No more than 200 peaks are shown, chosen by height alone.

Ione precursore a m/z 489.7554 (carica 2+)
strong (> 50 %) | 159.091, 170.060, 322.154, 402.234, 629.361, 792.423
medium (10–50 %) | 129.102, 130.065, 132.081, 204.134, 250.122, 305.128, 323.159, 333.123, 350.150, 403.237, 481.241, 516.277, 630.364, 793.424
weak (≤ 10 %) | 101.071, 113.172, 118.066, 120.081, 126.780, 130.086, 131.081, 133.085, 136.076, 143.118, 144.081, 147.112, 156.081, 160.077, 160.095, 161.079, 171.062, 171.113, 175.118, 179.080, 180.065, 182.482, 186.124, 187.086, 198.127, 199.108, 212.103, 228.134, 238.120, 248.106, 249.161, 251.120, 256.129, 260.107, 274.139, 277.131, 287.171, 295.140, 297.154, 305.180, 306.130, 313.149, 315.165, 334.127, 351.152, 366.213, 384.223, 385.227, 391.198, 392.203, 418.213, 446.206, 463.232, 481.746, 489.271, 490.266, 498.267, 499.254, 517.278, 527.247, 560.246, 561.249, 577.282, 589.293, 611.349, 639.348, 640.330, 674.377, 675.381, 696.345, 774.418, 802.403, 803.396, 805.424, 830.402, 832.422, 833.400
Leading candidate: WYINPTGK
Posterior probability: 99%
Formula: C47H67N11O12; Calculated mass: 977.4971 Da; Precursor error: -0.8 ppm; Explained intensity: 68%; Bond coverage: 7 of 7; Precursor neutral mass: 977.496 Da
Peak annotations: imm W at 159.09; y6 at 629.36; y7 at 792.42; y4 at 402.23; a2 at 322.15; y5 at 516.28; y7 isotope at 793.42; y6 isotope at 630.36; y2 at 204.13; b2 at 350.15; p-NH3²⁺ at 481.24; y1-H2O at 129.10; y4 isotope at 403.24; a2 isotope at 323.16; y4-H2O at 384.22; y5 isotope at 517.28; y3 at 305.18; y1 at 147.11; b4-NH3 at 560.25; imm W isotope at 160.10; p-NH3²⁺ isotope at 481.75; y5-NH3 at 499.25; int IN at 228.13; y2-H2O at 186.12; imm Y at 136.08; int NP at 212.10; y1-NH3 at 130.09; int PT-CO at 171.11; y5-H2O at 498.27; b4-NH3 isotope at 561.25; y6-H2O at 611.35; b2 isotope at 351.15; int PT at 199.11; y3-H2O at 287.17; int NPT at 313.15; b3 at 463.23; int YIN at 391.20; y7-H2O at 774.42; y4-H2O isotope at 385.23; int PTG-H2O at 238.12; int PTG at 256.13; int NPT-H2O at 295.14

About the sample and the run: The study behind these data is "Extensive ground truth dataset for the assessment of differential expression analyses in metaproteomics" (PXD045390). The digest was prepared with trypsin. Setup: Orbitrap Exploris 480, HCD.